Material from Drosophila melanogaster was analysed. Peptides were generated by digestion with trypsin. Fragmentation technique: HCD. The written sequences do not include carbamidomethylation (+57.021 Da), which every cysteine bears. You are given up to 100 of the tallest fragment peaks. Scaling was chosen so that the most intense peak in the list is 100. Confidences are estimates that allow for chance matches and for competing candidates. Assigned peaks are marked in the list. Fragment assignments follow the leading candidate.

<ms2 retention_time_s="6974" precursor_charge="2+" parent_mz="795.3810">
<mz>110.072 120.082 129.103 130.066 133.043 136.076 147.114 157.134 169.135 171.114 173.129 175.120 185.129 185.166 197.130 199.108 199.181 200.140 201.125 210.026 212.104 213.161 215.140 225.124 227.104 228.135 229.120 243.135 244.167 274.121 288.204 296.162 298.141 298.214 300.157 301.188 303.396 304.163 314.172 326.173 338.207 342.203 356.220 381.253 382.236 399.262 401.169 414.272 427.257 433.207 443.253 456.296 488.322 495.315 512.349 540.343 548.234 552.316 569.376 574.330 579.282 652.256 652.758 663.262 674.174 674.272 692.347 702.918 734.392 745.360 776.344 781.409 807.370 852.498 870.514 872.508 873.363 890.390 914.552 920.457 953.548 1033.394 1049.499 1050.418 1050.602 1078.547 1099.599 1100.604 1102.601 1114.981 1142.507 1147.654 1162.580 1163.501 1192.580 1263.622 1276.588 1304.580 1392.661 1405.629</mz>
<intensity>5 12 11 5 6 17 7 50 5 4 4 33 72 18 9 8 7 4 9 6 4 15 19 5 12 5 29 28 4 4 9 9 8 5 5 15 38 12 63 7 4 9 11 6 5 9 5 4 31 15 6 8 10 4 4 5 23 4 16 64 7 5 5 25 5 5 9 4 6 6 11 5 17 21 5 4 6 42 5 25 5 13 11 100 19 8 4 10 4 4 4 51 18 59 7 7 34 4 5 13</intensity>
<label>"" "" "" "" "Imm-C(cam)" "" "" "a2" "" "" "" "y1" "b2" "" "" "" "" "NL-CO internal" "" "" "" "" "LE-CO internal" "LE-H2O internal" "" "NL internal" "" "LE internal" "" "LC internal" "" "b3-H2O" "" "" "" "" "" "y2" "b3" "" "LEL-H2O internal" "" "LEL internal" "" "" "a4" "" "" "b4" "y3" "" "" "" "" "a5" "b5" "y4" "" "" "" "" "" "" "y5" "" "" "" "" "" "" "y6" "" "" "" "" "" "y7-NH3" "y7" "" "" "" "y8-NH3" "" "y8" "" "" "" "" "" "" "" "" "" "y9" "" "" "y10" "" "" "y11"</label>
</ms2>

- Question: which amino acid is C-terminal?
  Arginine (R).

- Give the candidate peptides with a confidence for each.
  ALELLCNLDDEER (confidence 0.99)
Likely co-fragmented peptide: VELTPPTPADIPAIR/2 at m/z 795.45, with 229.120 (b2), 288.204 (y2), 342.203 (b3), 443.253 (b4), 456.296 (y4), 569.376 (y5), 852.498 (y8), 953.548 (y9), 1050.602 (y10), 1147.654 (y11)